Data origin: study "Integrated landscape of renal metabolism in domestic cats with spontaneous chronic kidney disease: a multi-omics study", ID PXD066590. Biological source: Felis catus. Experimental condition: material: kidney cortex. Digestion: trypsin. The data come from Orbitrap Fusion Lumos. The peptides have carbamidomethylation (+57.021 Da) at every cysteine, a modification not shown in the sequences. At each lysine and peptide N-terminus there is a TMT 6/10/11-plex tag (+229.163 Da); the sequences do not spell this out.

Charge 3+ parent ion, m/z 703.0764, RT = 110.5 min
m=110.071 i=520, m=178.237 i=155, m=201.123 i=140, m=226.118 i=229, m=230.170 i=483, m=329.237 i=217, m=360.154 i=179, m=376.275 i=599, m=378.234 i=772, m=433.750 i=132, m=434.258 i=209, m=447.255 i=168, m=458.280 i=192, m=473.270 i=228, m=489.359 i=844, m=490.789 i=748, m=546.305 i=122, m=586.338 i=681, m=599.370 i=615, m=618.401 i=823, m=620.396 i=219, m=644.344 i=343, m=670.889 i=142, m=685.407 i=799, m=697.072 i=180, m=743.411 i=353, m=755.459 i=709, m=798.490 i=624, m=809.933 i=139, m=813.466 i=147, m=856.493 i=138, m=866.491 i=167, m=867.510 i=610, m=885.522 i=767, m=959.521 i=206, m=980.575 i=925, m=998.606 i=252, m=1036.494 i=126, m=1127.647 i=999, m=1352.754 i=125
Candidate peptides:
#1 VEQVLSLEPQHELK (99%)
Mods: only the fixed ones
Formula: C89[13C]8H161N21[15N]2O28
Precursor mass error: -0.8 ppm
Bond coverage: 12 of 13
From protein: MSP domain-containing protein (VAPB, A0ABI7WI99)
Position in protein: 4-17
Residues the ladder does not order: P9-Q10
Marked peaks: 376.275 [y1], 489.359 [y2], 618.401 [y3], 755.459 [y4], 378.234 [y4^2], 980.575 [y6], 490.789 [y6^2], 329.237 [b1], 458.280 [b2], 586.338 [b3], 685.407 [b4], 798.490 [b5], 885.522 [b6], 998.606 [b7], 1127.647 [b8], 1352.754 [b10], 809.933 [b12^2], 433.750 [y5-17^2], 546.305 [y7-18^2], 867.510 [b6-18], 697.072 [p-18^3], 201.123 [internal LS], 226.118 [internal PQ], 110.071 [immonium H], 230.170 [intact tag]